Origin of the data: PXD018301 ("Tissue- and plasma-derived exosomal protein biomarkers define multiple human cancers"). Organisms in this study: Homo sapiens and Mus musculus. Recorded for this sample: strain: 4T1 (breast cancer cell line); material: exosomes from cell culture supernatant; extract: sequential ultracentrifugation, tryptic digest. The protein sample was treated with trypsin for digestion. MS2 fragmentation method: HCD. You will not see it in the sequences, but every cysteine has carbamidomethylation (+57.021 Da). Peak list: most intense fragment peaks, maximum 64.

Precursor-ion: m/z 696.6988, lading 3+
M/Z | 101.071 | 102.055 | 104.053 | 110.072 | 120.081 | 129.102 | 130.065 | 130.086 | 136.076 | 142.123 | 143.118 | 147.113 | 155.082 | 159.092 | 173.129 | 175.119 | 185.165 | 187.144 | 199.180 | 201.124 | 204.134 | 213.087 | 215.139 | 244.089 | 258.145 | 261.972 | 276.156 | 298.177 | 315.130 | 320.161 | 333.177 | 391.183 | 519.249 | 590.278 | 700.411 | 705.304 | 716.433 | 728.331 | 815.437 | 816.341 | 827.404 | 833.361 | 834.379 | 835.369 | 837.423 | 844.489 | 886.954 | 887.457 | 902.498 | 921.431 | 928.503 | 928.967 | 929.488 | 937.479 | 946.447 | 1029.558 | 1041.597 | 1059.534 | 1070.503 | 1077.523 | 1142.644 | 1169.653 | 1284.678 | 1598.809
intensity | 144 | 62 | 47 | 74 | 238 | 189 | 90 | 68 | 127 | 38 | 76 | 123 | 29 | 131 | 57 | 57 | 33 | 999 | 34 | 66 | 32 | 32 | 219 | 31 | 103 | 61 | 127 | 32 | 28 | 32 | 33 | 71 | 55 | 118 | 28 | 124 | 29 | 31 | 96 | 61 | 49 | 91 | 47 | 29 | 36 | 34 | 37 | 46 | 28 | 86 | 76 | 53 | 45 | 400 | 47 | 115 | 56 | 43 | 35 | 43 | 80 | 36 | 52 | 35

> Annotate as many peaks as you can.
147.113: y1 +K
276.156: y2 +E
391.183: y3 +D
590.278: y5 +AQ
705.304: y6 +D
833.361: y7 +Q
946.447: y8 +L
1059.534: y9 +L
837.423: y14²⁺
886.954: y15²⁺ +V
937.479: y16²⁺ +T
215.139: b2 +TI
1029.558: b9
1142.644: b10 +L
129.102: y1-H2O
130.086: y1-NH3
258.145: y2-H2O
816.341: y7-NH3
928.967: y16-NH3²⁺
298.177: b3-H2O
187.144: a2
173.129: TV-CO internal
201.124: TV internal
315.130: QDA internal
101.071: immonium Q
102.055: immonium E
887.457: y15²⁺ 13C

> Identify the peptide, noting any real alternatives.
* TITVTRLEDLLQDAQDEK (secure)

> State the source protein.
Plectin (Plec, Q9QXS1, Mus musculus), residues 899 to 916.

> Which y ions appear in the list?
y1, y2, y3, y5, y6, y7, y8, y9, y14, y15 and y16.